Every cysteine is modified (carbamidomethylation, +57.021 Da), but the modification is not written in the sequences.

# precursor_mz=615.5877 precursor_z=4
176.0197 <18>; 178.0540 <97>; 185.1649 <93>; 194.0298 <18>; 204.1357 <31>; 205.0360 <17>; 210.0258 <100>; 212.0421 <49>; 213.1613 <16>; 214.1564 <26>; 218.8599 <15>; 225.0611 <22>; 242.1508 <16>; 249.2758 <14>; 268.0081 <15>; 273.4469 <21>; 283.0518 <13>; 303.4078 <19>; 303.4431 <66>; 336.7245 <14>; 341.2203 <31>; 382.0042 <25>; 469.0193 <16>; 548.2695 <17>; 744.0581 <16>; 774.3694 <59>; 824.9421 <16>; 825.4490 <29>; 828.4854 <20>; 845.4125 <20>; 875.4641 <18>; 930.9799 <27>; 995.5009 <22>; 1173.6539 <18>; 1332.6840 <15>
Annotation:
mz,ion
204.1357,y2 +GK
548.2695,y6
774.3694,y8 +PE
845.4125,y9 +A
824.9421,y17++
875.4641,y18++ +T
213.1613,b2 +IV
341.2203,b3 +Q
1173.6539,b11
930.9799,y19-NH3++
185.1649,a2
825.4490,y17++ 13C
Possible sequences:
  IVQIQQTGPAHLSIKAPEGATDGK (good)
Mods: none; Elemental formula: C107H179N31O35; Monoisotopic mass: 2458.3180 Da; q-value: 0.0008; Measured neutral mass: 2458.322 Da

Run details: Species sampled: Drosophila virilis. FLAG pull-down; on-bead trypsin digestion, reduction, alkylation, desalting; Ultimate 3000 nanoLC, 15 cm ReproSil C18-AQ column, 50-min acetonitrile gradient; Q Exactive HF, data-dependent top-10 acquisition, label-free. Sample details: treatment: FLAG pull-down of MSL2vir-FLAG; extract: anti-FLAG affinity purification, on-bead tryptic digest. Proteolysis: trypsin. The spectra come from Q Exactive HF, and fragmentation was by HCD.